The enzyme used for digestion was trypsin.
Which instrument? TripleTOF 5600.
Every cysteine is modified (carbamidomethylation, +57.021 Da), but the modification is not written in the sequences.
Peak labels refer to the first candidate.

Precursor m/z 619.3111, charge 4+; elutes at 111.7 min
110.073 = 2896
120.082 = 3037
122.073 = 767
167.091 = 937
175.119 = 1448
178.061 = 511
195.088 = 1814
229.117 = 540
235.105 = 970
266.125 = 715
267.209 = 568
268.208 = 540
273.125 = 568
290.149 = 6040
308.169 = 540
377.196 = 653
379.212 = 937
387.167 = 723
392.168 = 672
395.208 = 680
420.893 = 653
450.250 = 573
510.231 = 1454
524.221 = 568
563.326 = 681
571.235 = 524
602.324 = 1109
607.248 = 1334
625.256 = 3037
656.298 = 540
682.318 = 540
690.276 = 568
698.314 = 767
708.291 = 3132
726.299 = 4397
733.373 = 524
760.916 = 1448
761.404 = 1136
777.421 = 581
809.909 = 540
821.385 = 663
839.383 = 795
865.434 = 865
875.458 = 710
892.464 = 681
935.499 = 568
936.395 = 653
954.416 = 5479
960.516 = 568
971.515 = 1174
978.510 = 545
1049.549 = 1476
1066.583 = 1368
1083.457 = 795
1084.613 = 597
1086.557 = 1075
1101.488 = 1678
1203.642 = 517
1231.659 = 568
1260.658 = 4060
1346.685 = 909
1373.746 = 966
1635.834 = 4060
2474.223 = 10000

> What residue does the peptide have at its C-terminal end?
Arginine, i.e. R.

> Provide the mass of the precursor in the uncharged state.
2473.215 Da. Working: subtract the proton mass 1.00728 from the m/z, then multiply by 4.

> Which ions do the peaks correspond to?
2474.223: p; 290.149: y2; 954.416: b9; 726.299: b7; 1260.658: y11; 1635.834: y14; 708.291: b7-H2O; 120.082: immonium F; 625.256: b6; 110.073: immonium H; 195.088: b2; 1101.488: b10; 1049.549: y9-NH3; 510.231: b5; 175.119: y1; 760.916: y13²⁺; 1066.583: y9; 607.248: b6-H2O; 602.324: y10²⁺; 1373.746: y12; 167.091: a2; 379.212: internal IGHA; 865.434: y7-NH3; 839.383: b8; 1083.457: b10-H2O; 698.314: a7; 387.167: y3-H2O; 266.125: internal GHA; 395.208: b4; 821.385: b8-H2O; 377.196: b4-H2O; 420.893: y11³⁺; 936.395: b9-H2O; 273.125: y2-NH3; 524.221: internal HRDD; 978.510: y8-NH3; 229.117: internal ID; 308.169: b3; 809.909: y14-NH3²⁺; 1203.642: y10

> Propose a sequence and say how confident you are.
HGLSDDTIDFIGHALALHRDDR
Posterior probability: 0.99

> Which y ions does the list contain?
y1, y2, y9, y10, y11, y12, y13 and y14.

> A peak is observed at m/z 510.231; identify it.
For m/z 510.231, the assignment is b5: the first 5 residues (HGLSD), charge 1+.

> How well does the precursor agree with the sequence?
Theoretical m/z 619.3097; mass error +2.2 ppm.

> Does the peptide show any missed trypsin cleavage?
1 in total, after R19.